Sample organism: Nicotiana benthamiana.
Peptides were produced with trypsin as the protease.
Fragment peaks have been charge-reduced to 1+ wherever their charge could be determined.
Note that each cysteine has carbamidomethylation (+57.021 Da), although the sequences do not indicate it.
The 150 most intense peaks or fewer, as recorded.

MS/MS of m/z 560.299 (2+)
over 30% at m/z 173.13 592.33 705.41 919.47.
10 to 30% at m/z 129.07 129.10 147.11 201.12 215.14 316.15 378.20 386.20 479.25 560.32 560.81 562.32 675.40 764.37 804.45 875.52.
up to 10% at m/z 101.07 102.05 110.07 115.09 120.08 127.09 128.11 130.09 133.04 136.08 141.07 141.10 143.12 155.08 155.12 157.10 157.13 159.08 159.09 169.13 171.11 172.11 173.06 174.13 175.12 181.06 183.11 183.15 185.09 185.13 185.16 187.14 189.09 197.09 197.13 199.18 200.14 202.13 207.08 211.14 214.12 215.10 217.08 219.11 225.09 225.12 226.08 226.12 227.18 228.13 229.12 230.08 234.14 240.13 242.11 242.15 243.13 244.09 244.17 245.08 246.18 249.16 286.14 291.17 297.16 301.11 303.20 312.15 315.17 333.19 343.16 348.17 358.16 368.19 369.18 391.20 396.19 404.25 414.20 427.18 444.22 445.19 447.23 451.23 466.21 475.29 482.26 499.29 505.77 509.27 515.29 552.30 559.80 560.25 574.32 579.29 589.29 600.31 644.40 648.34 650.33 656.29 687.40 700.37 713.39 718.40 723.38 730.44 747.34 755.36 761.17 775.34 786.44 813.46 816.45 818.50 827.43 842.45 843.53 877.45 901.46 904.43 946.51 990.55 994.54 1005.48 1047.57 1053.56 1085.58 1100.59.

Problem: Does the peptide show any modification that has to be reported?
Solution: No reportable modification.

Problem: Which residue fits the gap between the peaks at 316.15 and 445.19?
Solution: Between the peaks lies a gap of 129.04, matching glutamate (E), for which the residue mass is 129.04.

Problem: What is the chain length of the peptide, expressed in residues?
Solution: 11 residues long.

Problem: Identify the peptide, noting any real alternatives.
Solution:
1. SLDELSATGVK (very high)

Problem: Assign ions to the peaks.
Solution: 147.11 (y1), 246.18 (y2), 303.20 (y3), 404.25 (y4), 475.29 (y5), 562.32 (y6), 675.40 (y7), 804.45 (y8), 919.47 (y9), 201.12 (b2), 316.15 (b3), 445.19 (b4), 129.10 (y1-18), 130.09 (y1-17), 786.44 (y8-18), 901.46 (y9-18), 451.23 (y9-18^2), 183.11 (b2-18), 427.18 (b4-18), 173.13 (a2), 141.07 (int(SA-18)), 157.10 (int(GV)), 159.08 (int(SA)), 215.14 (int(EL-28)), 217.08 (int(DE-28)), 225.12 (int(EL-18)), 229.12 (int(LD)), 243.13 (int(EL)), 245.08 (int(DE)), 358.16 (int(LDE)), 102.05 (Imm-E), 174.13 (a2 13C), 202.13 (b2 13C)

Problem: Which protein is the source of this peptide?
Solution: HECT-type E3 ubiquitin transferase (LOC104222160, A0A1U7WBQ1, Nicotiana sylvestris), residues 1379 to 1389; the same sequence is also encoded elsewhere (other genes: 1).

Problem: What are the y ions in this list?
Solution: y1, y2, y3, y4, y5, y6, y7, y8 and y9.

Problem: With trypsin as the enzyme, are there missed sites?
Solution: None.